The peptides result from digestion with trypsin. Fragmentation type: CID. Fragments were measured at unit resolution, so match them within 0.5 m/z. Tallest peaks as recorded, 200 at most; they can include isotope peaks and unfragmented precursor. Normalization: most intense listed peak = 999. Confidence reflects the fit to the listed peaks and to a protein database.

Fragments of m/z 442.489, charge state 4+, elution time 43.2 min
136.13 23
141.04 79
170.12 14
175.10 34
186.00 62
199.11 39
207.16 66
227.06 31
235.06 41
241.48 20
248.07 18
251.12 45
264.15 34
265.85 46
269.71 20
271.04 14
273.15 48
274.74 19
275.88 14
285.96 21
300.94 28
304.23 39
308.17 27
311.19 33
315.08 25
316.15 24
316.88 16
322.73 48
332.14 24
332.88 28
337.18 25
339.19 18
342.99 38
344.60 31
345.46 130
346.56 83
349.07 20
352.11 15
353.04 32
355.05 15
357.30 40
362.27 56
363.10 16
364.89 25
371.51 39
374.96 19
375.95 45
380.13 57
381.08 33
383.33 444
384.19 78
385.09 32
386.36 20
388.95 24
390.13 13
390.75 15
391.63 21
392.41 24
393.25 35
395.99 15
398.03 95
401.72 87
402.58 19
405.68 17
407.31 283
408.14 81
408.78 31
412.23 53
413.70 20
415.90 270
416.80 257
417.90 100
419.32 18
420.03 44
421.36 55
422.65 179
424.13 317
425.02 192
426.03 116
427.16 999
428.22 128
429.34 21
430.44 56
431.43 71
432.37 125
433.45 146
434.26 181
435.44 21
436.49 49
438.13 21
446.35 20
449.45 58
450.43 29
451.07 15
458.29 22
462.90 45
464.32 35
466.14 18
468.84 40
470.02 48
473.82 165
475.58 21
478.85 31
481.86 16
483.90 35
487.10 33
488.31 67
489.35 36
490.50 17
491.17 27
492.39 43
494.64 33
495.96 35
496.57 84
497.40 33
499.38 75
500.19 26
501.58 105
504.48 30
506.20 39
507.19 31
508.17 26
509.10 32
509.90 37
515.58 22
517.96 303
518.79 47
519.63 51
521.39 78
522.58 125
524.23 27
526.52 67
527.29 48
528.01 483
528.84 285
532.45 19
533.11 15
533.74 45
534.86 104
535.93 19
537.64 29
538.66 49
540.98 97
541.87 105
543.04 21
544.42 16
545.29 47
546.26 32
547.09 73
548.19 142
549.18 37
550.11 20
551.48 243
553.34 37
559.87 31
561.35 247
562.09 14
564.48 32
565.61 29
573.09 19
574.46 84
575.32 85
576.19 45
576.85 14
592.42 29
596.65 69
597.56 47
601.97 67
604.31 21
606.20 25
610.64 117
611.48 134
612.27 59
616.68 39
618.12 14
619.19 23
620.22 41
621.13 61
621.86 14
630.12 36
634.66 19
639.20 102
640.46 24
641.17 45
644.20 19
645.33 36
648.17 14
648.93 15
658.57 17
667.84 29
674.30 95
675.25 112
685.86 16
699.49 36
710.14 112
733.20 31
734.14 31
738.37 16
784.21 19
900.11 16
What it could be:
* (cam)-KYAAELHLVHWNTK | 55%
* K(cam)YAAELHLVHWNTK | 20%
The fragments leave the site open.
Precursor neutral mass: 1765.927 Da
Annotated peaks for the leading candidate: 362.27 -> y3, 363.10 -> y3 13C, 383.33 -> y9^3, 427.16 -> b7-H2O^2 or b7-NH3^2, 473.82 -> y12^3, 517.96 -> y8^2, 528.01 -> y13^3, 541.87 -> b9^2, 548.19 -> y4, 549.18 -> y4 13C, 574.46 -> y9^2, 610.64 -> b10^2, 639.20 -> y10^2, 674.30 -> y11^2, 710.14 -> y12^2